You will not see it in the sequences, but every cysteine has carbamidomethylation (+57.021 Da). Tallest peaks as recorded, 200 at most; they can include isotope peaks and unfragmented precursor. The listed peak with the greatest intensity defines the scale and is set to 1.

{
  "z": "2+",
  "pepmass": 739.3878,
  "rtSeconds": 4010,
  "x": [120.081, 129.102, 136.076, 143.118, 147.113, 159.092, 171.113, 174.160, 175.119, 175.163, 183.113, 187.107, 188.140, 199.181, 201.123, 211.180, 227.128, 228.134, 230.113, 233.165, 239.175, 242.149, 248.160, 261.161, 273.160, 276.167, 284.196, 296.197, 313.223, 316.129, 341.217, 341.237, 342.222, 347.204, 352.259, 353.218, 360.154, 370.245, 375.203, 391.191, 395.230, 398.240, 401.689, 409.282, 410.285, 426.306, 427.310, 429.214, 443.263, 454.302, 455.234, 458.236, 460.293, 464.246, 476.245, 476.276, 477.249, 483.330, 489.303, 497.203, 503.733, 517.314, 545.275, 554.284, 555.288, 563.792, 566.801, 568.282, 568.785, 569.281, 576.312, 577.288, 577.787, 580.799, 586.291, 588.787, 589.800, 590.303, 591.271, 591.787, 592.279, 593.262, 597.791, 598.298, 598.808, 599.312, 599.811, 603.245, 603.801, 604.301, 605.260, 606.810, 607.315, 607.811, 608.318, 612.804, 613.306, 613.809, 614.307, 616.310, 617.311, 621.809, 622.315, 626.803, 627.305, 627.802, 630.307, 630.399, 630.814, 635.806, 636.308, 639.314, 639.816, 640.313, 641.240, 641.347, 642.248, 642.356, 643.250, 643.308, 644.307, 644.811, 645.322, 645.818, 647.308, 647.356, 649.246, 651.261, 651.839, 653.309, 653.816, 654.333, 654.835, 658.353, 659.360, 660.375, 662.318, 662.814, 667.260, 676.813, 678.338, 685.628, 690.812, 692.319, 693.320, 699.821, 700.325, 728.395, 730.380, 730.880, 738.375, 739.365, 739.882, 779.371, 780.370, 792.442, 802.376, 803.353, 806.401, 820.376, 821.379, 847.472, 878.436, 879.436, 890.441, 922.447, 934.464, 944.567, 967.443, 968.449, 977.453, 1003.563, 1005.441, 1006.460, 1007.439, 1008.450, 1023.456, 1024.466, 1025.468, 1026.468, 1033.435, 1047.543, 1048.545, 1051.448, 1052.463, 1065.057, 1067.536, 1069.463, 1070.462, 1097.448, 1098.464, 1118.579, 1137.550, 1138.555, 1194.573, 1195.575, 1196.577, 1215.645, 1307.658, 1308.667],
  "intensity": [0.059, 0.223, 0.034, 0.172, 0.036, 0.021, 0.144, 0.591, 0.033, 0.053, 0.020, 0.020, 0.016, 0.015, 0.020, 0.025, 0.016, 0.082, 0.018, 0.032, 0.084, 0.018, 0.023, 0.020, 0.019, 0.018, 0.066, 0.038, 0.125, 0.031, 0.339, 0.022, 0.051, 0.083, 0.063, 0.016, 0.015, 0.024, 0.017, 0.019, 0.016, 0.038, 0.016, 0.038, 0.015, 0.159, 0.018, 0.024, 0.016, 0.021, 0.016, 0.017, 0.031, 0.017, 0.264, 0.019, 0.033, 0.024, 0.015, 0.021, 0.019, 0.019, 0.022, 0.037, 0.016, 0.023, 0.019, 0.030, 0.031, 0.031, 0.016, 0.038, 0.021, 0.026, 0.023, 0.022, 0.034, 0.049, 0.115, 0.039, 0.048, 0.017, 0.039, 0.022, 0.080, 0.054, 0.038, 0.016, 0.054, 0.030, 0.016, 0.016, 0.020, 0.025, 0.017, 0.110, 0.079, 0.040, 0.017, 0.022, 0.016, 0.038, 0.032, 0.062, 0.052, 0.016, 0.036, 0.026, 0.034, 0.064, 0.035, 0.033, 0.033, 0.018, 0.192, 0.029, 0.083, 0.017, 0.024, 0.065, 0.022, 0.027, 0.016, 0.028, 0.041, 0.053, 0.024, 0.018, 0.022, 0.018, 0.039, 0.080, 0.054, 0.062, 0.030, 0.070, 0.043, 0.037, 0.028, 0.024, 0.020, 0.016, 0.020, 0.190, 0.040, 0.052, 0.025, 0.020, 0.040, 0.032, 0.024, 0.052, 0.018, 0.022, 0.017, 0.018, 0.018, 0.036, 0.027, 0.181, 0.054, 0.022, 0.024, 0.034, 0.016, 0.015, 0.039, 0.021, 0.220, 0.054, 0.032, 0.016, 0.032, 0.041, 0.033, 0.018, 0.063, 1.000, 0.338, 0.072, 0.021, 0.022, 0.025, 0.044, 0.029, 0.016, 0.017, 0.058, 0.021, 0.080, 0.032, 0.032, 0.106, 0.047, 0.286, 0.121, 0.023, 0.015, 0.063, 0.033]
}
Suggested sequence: GILGIGFQTN(deam)EATR, probability 0.99
Modifications: deamidation on N10 | Molecular formula: C64H104N18O22 | Calculated mass: 1476.7573 Da | Precursor error: +2.6 ppm | Bond coverage: 12 of 13 | Taxon: Candida albicans | Neutral mass: 1476.761 Da
Annotation: immonium F = 120.081; a2 = 143.118; b2 = 171.113; y1 = 175.119; int GIG = 228.134; int QT = 230.113; y2 = 276.167; b3 = 284.196; a4 = 313.223; b4 = 341.217; b4 13C = 342.222; y3 = 347.204; int GIGF = 375.203; y7-H2O(2+) = 401.689; a5 = 426.306; a5 13C = 427.310; b5 = 454.302; y4-H2O = 458.236; y4 = 476.245; y4 13C = 477.249; y9-H2O(2+) = 503.733; y10(2+) = 569.281; y11-H2O(2+) = 588.787; y5 = 591.271; y5 13C = 592.279; y11(2+) = 597.791; y11(2+) 13C = 598.298; y12-H2O(2+) = 645.322; y12-NH3(2+) = 645.818; y12(2+) = 654.333; y12(2+) 13C = 654.835; y6 = 692.319; y6 13C = 693.320; parent-H2O(2+) = 730.380; parent-H2O(2+) 13C = 730.880; y7-NH3 = 803.353; y7 = 820.376; y7 13C = 821.379; y8 = 967.443; y8 13C = 968.449; y9-H2O = 1006.460; y9-NH3 = 1007.439; y9-NH3 13C = 1008.450; y9 = 1024.466; y9 13C = 1025.468; y9 13C2 = 1026.468; y10 = 1137.550; y10 13C = 1138.555; y11 = 1194.573; y11 13C = 1195.575; y11 13C2 = 1196.577; y12 = 1307.658; y12 13C = 1308.667

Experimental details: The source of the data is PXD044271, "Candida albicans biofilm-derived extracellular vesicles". The sample material stems from Candida albicans. The proteins had been digested by trypsin. Measured on Q Exactive HF.